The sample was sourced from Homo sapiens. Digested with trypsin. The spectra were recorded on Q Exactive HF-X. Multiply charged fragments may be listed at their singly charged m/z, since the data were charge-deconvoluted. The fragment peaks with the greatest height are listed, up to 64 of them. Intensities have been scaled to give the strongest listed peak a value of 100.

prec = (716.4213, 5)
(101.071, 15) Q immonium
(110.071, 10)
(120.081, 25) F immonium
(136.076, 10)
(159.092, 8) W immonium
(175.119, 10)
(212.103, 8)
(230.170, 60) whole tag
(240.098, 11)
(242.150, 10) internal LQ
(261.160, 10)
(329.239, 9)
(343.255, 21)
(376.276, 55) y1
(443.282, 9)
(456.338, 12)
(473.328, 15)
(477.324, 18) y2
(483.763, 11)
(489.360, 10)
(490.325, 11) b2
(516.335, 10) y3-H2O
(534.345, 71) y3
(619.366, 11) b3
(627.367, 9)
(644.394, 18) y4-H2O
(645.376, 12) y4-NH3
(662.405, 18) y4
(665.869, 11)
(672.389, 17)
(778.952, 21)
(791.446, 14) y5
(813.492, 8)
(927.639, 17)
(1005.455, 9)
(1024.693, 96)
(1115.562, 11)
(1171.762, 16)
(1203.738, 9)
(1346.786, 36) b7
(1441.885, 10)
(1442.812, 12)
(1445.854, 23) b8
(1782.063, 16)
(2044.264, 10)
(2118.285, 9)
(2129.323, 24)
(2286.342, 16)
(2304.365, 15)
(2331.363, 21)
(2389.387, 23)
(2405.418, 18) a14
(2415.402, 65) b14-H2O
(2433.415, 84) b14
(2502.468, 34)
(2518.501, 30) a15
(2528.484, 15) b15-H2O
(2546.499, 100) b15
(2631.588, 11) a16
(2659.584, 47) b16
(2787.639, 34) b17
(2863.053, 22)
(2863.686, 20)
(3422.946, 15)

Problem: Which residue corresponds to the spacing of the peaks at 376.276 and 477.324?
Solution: The interval measures 101.048 and matches threonine (T), residue mass 101.048.

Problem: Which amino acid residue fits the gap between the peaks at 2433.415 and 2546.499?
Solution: Observed difference: 113.084. Matching residue: leucine or isoleucine (L/I). Residue mass: 113.084.

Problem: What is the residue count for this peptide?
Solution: The peptide has 22 residues.

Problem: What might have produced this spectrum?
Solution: (tmt)-FLEQQNK(tmt)VLETK(tmt)WTLLQEQGTK(tmt) - 0.98